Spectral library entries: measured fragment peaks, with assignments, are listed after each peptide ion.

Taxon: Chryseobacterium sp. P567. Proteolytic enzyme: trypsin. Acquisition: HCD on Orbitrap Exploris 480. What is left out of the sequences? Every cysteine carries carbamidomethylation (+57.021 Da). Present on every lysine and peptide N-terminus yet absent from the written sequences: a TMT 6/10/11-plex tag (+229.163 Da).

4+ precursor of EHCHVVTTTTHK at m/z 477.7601
110.071|60 "H immonium";
133.043|9 "C(cam) immonium";
171.149|4;
173.149|4;
180.536|4;
182.167|3;
191.565|3;
196.914|3;
202.078|100;
202.090|5;
209.139|6;
226.674|3;
230.170|26 "intact tag";
248.182|5;
253.075|3;
257.172|21 "y2²⁺";
292.688|8;
298.096|4;
307.694|8 "y3²⁺";
313.208|4;
314.657|4;
328.655|4 "b3²⁺";
331.218|40 "a1";
351.681|6;
359.214|7 "b1";
365.128|4;
370.265|4;
371.174|4;
376.276|47 "y1";
383.187|26;
386.260|36;
396.245|8;
397.185|25 "b4²⁺";
408.744|4 "y5²⁺";
414.223|5;
414.255|67;
432.720|10;
434.226|12;
434.299|5;
436.903|4;
446.718|19 "b5²⁺";
447.313|11;
459.265|10 "y6²⁺";
460.241|17;
468.278|6 "a2";
468.765|6;
469.265|7;
496.275|15 "b2";
496.756|5;
513.336|17 "y2";
538.272|5;
547.279|4;
579.286|5;
584.372|9;
614.384|5 "y3";
656.303|17 "b3";
732.595|3;
793.361|6 "b4";
1164.567|6;
1455.290|4
Conf.: very strong